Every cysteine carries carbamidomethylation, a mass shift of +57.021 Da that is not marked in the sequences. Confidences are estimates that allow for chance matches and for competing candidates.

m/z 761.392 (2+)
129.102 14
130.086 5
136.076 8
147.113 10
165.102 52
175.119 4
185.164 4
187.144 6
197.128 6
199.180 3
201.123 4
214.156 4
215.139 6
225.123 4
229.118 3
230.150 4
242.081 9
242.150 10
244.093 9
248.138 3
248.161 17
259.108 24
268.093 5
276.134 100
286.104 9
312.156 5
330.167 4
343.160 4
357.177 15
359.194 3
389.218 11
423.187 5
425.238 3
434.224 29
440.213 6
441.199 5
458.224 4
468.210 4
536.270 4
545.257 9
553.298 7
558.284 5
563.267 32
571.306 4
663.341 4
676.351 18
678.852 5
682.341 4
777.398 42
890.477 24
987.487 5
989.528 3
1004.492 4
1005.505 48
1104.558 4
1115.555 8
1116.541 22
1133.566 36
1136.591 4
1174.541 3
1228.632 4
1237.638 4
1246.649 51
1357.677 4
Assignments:
- y1-18, 129.10
- y1-17, 130.09
- y1, 147.11
- IT-28 internal, 187.14
- IT-18 internal, 197.13
- DI-28 internal, 201.12
- QI-28 internal, 214.16
- IT internal, 215.14
- DI internal, 229.12
- y2-18, 230.15
- QI internal, 242.15
- QD internal, 244.09
- a2, 248.14
- y2, 248.16
- b2-17, 259.11
- b2, 276.13
- y6-17^2+, 330.17
- IQD internal, 357.18
- y3-18, 359.19
- b3, 389.22
- y4, 434.22
- QDIT internal, 458.22
- y5-18, 545.26
- y10-18^2+, 558.28
- y5, 563.27
- y6, 676.35
- y12-18^2+, 678.85
- y7, 777.40
- y8, 890.48
- y9, 1005.51
- y10-18, 1115.56
- y10-17, 1116.54
- y10, 1133.57
- y11-18, 1228.63
- y11, 1246.65
Match: FQIQDITIEGETK (99%)
Intensity explained: 76%
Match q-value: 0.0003

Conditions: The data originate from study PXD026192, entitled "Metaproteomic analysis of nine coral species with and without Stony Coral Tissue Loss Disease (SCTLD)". Experimental condition: organism: Dichocoenia stokesii; material: coral nubbin (tissue with skeleton). Digested with trypsin. The spectra were recorded on Orbitrap Fusion Lumos.